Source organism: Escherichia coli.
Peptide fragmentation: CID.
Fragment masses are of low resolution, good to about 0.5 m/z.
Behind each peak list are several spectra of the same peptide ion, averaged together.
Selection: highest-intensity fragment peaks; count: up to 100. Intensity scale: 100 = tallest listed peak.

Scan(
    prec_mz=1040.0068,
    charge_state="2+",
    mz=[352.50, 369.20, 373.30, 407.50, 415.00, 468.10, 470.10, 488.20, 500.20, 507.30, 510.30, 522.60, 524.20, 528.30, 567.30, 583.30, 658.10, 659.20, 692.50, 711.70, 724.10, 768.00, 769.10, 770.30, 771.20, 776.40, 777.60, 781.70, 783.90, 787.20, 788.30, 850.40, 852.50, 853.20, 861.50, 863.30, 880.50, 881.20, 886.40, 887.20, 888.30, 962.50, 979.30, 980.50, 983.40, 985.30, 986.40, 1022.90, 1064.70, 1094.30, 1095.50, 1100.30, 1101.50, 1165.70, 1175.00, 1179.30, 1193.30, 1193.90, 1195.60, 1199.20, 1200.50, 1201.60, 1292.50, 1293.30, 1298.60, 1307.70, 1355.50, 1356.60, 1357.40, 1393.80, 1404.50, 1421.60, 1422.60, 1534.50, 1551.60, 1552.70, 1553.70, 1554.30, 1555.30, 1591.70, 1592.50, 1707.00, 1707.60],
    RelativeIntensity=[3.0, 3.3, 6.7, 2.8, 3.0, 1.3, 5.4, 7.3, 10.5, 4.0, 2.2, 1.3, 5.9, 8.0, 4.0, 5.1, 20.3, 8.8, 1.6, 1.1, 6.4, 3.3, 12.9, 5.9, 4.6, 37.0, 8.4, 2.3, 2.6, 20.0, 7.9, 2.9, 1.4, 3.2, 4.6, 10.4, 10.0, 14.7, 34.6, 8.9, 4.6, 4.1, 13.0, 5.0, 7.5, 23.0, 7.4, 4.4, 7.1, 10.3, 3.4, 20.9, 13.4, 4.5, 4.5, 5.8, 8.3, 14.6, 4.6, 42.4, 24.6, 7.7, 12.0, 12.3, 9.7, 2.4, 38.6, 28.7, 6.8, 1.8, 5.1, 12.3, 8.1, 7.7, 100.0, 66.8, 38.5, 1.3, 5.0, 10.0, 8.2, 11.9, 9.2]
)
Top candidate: LEDGLPVGVVDVVEGLDGC(+57.02)H
Estimated probability: 99%
Not ruled out: -
Molecular formula: C89H143N23O32S
Monoisotopic mass: 2077.9990 Da
Backbone bonds with an ion: 13 of 19
Peak assignments:
1551.60: y15
1552.70: y15 13C
1199.20: y11
1355.50: y13
776.40: y15++
886.40: y8
1356.60: y13 13C
985.30: y9
1100.30: y10
658.10: y6
787.20: y7
1101.50: y10 13C
979.30: b10
769.10: y7-H2O
1421.60: b14
1292.50: b13
500.20: a5
863.30: b9-NH3
1094.30: b11
880.50: b9
1591.70: b16
1298.60: y12
659.20: y6 13C
1193.30: b12
1592.50: b16 13C
1422.60: b14 13C
528.30: b5
788.30: y7 13C
983.40: y19++
986.40: y9 13C
488.20: y4
724.10: b7
470.10: y4-H2O
861.50: y17++
1095.50: b11 13C
415.00: b4
510.30: b5-H2O